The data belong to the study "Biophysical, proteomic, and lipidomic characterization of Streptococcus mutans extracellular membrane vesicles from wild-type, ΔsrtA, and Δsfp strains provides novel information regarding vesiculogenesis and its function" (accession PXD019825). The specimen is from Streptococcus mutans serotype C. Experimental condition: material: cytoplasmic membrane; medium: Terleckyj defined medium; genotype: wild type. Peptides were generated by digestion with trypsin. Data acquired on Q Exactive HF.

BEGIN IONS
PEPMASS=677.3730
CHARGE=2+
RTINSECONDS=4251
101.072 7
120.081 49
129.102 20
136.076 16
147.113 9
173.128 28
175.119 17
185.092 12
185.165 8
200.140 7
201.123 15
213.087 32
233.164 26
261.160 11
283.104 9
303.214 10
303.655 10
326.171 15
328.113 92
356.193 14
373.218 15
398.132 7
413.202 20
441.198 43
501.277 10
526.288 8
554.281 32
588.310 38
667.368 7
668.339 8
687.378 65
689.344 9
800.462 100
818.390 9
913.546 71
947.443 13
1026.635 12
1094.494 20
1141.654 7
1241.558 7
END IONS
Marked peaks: 175.119 [y1] | 373.218 [y3] | 501.277 [y4] | 588.310 [y5] | 687.378 [y6] | 800.462 [y7] | 913.546 [y8] | 1026.635 [y9] | 1141.654 [y10] | 213.087 [b2] | 328.113 [b3] | 441.198 [b4] | 554.281 [b5] | 667.368 [b6] | 356.193 [y3-NH3] | 185.092 [a2] | 413.202 [a4] | 526.288 [a5] | 326.171 [internal PDL] | 101.072 [immonium Q]
Candidate: DPDLLIVSQPTR - firm
PTMs: none
Calculated monoisotopic mass: 1352.7300 Da
Mass error: +1.1 ppm
Explained intensity: 68%
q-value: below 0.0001
From protein: ABC transporter ATP-binding protein (IGS65_002670, A0AAX1K4I4)
Organism: Streptococcus mutans
Observed mass: 1352.731 Da
Residues the ladder does not order: D1-P2, P10-T11